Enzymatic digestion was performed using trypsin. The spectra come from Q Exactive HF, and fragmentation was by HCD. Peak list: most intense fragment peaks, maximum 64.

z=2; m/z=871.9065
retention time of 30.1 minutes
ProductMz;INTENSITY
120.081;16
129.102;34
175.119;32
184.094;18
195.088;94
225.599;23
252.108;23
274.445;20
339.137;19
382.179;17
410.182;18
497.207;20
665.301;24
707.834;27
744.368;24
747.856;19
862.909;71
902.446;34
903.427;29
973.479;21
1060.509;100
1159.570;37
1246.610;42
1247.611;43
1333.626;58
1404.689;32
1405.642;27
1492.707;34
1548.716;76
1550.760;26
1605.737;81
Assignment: HGGSASSVSASAFASTYR (0.99)
Elemental formula: C73H111N23O27; Calculated mass: 1741.8020 Da; Cleavages seen: 13 of 17; Observed mass: 1741.798 Da; Order not fixed by the main ion series: S11-A12, F13-T16
Peak identities: 120.08: immonium F | 175.12: y(1) | 195.09: b(2) | 252.11: b(3) | 339.14: b(4) | 410.18: b(5) | 497.21: b(6) | 665.30: b(8)-H2O | 744.37: y(6) | 862.91: prec-H2O(2+) | 902.45: y(8) | 973.48: y(9) | 1060.51: y(10) | 1159.57: y(11) | 1246.61: y(12) | 1247.61: y(12)+i | 1333.63: y(13) | 1404.69: y(14) | 1405.64: b(16) | 1548.72: y(16) | 1605.74: y(17)